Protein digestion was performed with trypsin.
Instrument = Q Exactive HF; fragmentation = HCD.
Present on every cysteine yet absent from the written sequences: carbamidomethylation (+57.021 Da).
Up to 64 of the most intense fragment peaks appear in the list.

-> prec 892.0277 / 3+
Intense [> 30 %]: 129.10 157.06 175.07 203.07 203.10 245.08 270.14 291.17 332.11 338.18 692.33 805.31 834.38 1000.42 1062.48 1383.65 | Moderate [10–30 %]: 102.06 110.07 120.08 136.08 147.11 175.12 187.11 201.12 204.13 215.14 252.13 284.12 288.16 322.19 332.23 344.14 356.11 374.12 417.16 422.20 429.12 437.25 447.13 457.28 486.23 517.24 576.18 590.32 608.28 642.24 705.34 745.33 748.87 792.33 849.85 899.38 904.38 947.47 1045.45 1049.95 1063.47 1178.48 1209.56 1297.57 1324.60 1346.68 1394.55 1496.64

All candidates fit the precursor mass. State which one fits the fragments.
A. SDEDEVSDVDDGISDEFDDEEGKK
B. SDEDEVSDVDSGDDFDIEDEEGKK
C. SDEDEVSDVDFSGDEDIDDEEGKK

SDEDEVSDVDSGDDFDIEDEEGKK, labeled B. Matching the b and y ions to the spectrum gives 13 for A, 18 for B and 13 for C.

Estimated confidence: almost certain
Annotation:
102.06	imm(E)
120.08	imm(F)
129.10	y1-H2O
147.11	y1
175.07	a2
203.07	b2
332.11	b3
332.23	y3
344.14	DEV internal
356.11	EDE-H2O internal
374.12	EDE internal
417.16	SDVD internal
429.12	b4-H2O
447.13	b4
576.18	b5
590.32	y5
705.34	y6
792.33	y14^2+
834.38	y7
849.85	y15^2+
899.38	y16^2+
947.47	y8
1000.42	y18^2+
1049.95	y19^2+
1209.56	y10
1324.60	y11
1496.64	y13